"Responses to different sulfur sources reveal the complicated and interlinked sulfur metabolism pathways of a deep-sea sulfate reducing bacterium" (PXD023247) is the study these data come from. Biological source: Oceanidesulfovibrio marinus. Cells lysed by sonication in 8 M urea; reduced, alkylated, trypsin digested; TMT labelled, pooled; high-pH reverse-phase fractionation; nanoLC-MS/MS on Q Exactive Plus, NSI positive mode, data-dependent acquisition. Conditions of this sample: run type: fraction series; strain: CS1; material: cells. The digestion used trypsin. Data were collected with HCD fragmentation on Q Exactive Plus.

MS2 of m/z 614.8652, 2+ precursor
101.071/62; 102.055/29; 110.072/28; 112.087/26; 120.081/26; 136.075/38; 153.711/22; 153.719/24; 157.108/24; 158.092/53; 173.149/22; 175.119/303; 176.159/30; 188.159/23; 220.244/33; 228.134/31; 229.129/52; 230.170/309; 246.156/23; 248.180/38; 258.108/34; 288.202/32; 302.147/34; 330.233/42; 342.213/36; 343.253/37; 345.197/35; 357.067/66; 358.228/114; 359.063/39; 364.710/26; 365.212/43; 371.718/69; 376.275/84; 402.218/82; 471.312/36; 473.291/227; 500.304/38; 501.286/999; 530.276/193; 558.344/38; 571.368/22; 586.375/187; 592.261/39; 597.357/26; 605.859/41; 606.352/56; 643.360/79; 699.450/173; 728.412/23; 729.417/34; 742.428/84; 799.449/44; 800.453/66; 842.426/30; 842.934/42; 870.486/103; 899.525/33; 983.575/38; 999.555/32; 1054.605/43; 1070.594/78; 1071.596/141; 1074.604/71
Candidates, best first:
1) (tmt)-QGDLVQLAR 99%
Modified residues: a TMT 6/10/11-plex tag on the N-terminus
Monoisotopic mass: 1227.7138 Da
Error: +1.6 ppm
Share of listed intensity explained: 37%
Bond coverage: 7 of 8
Source protein: Uncharacterized protein (DQK91_06450, A0A6P1ZLV9)
Location: 96-104
Taxon: Oceanidesulfovibrio marinus
Ions assigned:
101.071/62 imm(Q); 102.055/29 ?; 110.072/28 ?; 112.087/26 imm(R-NH3); 120.081/26 ?; 136.075/38 ?; 153.711/22 ?; 153.719/24 ?; 157.108/24 y1-H2O; 158.092/53 y1-NH3; 173.149/22 ?; 175.119/303 y1; 176.159/30 ?; 188.159/23 ?; 220.244/33 ?; 228.134/31 ?; 229.129/52 y2-NH3; 230.170/309 cleaved tag; 246.156/23 y2; 248.180/38 ?; 258.108/34 ?; 288.202/32 ?; 302.147/34 ?; 330.233/42 a1; 342.213/36 y3-NH3; 343.253/37 ?; 345.197/35 ?; 357.067/66 ?; 358.228/114 b1; 359.063/39 ?; 364.710/26 ?; 365.212/43 ?; 371.718/69 ?; 376.275/84 ?; 402.218/82 ?; 471.312/36 ?; 473.291/227 ?; 500.304/38 ?; 501.286/999 ?; 530.276/193 b3; 558.344/38 ?; 571.368/22 ?; 586.375/187 ?; 592.261/39 ?; 597.357/26 ?; 605.859/41 prec-H2O++; 606.352/56 prec-NH3++; 643.360/79 b4; 699.450/173 y6; 728.412/23 ?; 729.417/34 ?; 742.428/84 b5; 799.449/44 ?; 800.453/66 ?; 842.426/30 ?; 842.934/42 ?; 870.486/103 b6; 899.525/33 ?; 983.575/38 b7; 999.555/32 ?; 1054.605/43 b8; 1070.594/78 ?; 1071.596/141 ?; 1074.604/71 ?